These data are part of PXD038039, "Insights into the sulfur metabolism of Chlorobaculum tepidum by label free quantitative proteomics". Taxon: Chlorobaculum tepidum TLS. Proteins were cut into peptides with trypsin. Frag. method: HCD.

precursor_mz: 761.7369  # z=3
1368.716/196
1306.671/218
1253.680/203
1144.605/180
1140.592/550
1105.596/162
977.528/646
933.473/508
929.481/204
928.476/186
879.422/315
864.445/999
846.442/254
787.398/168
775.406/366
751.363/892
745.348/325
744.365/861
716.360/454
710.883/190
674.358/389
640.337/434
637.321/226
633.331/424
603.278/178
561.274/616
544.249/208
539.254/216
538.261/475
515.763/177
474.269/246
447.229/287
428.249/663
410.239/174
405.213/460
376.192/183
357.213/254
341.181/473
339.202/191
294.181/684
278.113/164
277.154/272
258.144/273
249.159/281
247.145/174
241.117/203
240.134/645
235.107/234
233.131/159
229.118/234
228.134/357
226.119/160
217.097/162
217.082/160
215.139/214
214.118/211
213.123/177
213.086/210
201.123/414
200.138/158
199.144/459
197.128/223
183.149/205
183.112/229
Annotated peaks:
m/z 294.181: y2 +FK
m/z 637.321: y5 +VDE
m/z 751.363: y6 +N
m/z 864.445: y7 +L
m/z 977.528: y8 +L
m/z 1140.592: y9 +Y
m/z 1253.680: y10 +L
m/z 928.476: y15 2+
m/z 258.144: b2 +KE
m/z 357.213: b3 +V
m/z 428.249: b4 +A
m/z 515.763: b9 2+
m/z 1306.671: b11 +LY
m/z 277.154: y2-NH3
m/z 405.213: y3-H2O
m/z 846.442: y7-H2O
m/z 240.134: b2-H2O
m/z 241.117: b2-NH3
m/z 339.202: b3-H2O
m/z 410.239: b4-H2O
m/z 200.138: LN-CO internal
m/z 201.123: EV-CO internal
m/z 213.086: PD internal
m/z 214.118: NV internal
m/z 228.134: LN internal
m/z 229.118: EV internal
m/z 341.181: PDK internal
m/z 603.278: PDKFD internal
m/z 716.360: PDKFDL internal
Top candidate: KEVAPDKFDLYLLNVDEFK
Conf.: 0.98
Modifications: none; Elemental formula: C107H163N23O32; Calculated mass: 2282.1835 Da; Precursor mass error: +2.4 ppm; Matched intensity: 52%; Backbone bonds with an ion: 10 of 18; From protein: Uncharacterized protein (CT0291, Q8KFN1); Position in protein: 18-36; Organism: Chlorobaculum tepidum; Measured neutral mass: 2282.189 Da; Order not shown by the fragments: K1-E2, P5-D9, V15-E17, F18-K19